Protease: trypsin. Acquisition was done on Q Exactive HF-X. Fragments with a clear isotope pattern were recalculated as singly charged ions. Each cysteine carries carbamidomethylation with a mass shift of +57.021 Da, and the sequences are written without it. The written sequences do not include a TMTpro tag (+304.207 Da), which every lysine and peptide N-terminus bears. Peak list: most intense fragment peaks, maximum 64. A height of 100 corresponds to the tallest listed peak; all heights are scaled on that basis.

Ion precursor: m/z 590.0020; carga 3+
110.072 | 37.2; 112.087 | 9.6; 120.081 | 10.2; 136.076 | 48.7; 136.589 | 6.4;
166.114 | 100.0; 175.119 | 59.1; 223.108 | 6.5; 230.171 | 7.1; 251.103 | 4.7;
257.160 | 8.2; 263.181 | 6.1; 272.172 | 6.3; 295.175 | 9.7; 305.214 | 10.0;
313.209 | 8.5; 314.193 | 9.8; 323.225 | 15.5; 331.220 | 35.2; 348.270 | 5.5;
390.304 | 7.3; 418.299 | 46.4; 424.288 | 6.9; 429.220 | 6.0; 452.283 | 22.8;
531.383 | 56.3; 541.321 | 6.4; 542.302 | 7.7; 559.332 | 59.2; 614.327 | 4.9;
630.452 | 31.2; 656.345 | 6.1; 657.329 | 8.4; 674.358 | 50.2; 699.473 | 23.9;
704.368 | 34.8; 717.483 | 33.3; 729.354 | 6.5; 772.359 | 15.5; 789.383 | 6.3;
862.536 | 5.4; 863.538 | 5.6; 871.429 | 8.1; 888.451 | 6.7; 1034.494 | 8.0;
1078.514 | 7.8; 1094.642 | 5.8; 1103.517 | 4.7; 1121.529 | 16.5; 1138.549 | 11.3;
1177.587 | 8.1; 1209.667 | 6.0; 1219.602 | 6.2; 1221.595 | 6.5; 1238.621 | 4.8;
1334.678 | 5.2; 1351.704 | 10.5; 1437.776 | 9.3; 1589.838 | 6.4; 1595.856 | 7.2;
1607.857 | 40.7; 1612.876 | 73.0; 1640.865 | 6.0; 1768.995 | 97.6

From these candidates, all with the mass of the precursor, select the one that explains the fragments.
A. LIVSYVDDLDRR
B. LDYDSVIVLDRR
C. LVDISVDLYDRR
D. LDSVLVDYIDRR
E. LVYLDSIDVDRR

Choose A, LIVSYVDDLDRR.

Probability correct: 0.99
Fragment annotation: 175.119: y1; 331.220: y2; 166.114: y2++; 559.332: y4; 674.358: y5; 789.383: y6; 888.451: y7; 1138.549: y9; 418.299: b1; 531.383: b2; 630.452: b3; 717.483: b4; 1094.642: b7; 1209.667: b8; 1437.776: b10; 313.209: y2-H2O; 314.193: y2-NH3; 429.220: y3-NH3; 541.321: y4-H2O; 542.302: y4-NH3; 656.345: y5-H2O; 657.329: y5-NH3; 772.359: y6-NH3; 871.429: y7-NH3; 1034.494: y8-NH3; 1121.529: y9-NH3; 1219.602: y10-H2O; 699.473: b4-H2O; 862.536: b5-H2O; 390.304: a1; 223.108: int. SY-CO; 251.103: int. SY; 112.087: imm(R-NH3); 136.076: imm(Y); 305.214: tag ion; 863.538: b5-H2O 13C